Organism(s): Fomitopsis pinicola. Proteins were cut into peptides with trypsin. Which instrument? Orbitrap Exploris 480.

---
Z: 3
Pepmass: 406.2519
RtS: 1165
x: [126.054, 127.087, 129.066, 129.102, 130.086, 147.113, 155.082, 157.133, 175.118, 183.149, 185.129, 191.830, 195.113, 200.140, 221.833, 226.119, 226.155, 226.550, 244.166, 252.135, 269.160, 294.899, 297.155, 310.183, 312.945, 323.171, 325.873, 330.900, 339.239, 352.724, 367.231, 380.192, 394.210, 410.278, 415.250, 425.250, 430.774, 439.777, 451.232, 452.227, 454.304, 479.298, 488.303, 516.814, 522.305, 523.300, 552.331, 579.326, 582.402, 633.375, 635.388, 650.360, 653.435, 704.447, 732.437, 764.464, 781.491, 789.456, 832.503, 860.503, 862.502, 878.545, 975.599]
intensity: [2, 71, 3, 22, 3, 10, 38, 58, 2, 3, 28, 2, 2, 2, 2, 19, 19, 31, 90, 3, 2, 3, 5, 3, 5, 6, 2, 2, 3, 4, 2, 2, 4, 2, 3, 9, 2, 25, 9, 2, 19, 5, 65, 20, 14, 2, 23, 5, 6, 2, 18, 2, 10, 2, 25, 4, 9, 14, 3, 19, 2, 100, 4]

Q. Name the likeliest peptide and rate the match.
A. IAGPPQAKPIPK [very strong]

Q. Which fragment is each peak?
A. 127.09 -> int. GP-CO; 129.07 -> int. AG; 129.10 -> y1-H2O; 130.09 -> y1-NH3; 147.11 -> y1; 155.08 -> int. GP; 157.13 -> a2; 185.13 -> b2; 195.11 -> int. PP; 200.14 -> int. AK; 226.12 -> int. PQ; 226.16 -> y2-H2O; 244.17 -> y2; 252.14 -> int. GPP; 297.16 -> int. PQA; 323.17 -> int. PPQ; 325.87 -> y9+++; 339.24 -> y3-H2O; 380.19 -> int. GPPQ; 394.21 -> int. PPQA; 410.28 -> int. AKPI; 425.25 -> int. PQAK; 439.78 -> y8++; 454.30 -> y4; 488.30 -> y9++; 516.81 -> y10++; 522.31 -> int. PPQAK; 552.33 -> y11++; 582.40 -> y5; 635.39 -> int. PQAKPI; 653.44 -> y6; 764.46 -> y7-NH3; 781.49 -> y7; 832.50 -> a9; 860.50 -> b9; 878.55 -> y8; 975.60 -> y9